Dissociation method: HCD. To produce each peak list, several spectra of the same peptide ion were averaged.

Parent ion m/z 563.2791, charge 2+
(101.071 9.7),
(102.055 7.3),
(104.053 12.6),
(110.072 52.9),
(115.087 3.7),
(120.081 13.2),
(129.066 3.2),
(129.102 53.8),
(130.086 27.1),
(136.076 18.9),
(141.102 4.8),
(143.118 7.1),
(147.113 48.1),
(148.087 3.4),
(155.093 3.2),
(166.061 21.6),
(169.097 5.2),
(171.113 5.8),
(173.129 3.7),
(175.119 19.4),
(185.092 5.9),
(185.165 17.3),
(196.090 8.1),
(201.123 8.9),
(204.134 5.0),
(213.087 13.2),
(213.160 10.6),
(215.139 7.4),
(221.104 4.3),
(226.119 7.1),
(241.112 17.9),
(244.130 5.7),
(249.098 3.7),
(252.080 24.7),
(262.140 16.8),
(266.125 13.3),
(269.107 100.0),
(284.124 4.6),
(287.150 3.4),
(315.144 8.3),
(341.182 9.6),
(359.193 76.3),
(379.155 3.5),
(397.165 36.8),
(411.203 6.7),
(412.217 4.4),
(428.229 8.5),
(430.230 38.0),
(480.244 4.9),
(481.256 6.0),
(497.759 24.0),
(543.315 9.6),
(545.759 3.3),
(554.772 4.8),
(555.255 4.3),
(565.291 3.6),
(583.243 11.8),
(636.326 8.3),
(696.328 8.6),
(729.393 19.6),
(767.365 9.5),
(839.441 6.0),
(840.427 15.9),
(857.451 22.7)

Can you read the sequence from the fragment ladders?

At charge 2+, a precursor m/z of 563.2791 gives a neutral mass of 1124.544 Da.

Series: y; read from: C-terminus; start: water plus a proton (19.018):
y1 147.113: +128.095 = K
y2 262.140: +115.027 = D
y3 359.193: +97.053 = P
y4 430.230: +71.037 = A
y5 543.315: +113.085 = L/I
y6 729.393: +186.078 = W
y7 857.451: +128.058 = Q
The gap from the last y ion to the whole peptide (MH+) is 268.10, which corresponds to a gap, perhaps H + M

The b series goes from the N-terminus, and its starting value is a proton (1.007):
b2 269.107: +268.100 = a gap, perhaps H + M
b3 397.165: +128.058 = Q
b4 583.243: +186.078 = W
b5 696.328: +113.085 = L/I
b6 767.365: +71.037 = A
MH+ less water exceeds the last b ion by 340.18, corresponding to an open gap

These singly charged ions give only part of the sequence: <gap 268.100>QWLAPDK. I and L are not distinguished.

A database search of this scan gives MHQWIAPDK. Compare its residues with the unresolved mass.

Gap 268.100 -> MH (268.099)
The whole peptide comes to 1124.544 Da, against 1124.544 measured.

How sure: 0.99
Peak identities:
b2: 269.107
y3: 359.193
y1-H2O: 129.102
imm H: 110.072
y1: 147.113
y4: 430.230
b3: 397.165
y1-NH3: 130.086
y8(2+): 497.759
y7: 857.451
y6: 729.393
a2: 241.112
y2: 262.140
y7-NH3: 840.427
internal HQ: 266.125
internal PD: 213.087
imm M: 104.053
b4: 583.243
imm Q: 101.071
y5: 543.315
y3-H2O: 341.182
b6: 767.365
b5: 696.328
internal QWI: 428.229
internal QW: 315.144
y7-H2O: 839.441
internal PD-CO: 185.092
y2-H2O: 244.130
internal AP: 169.097
internal AP-CO: 141.102
internal APD: 284.124
y4-H2O: 412.217
a4: 555.255
internal HQWI: 565.291
b3-H2O: 379.155
internal QW-CO: 287.150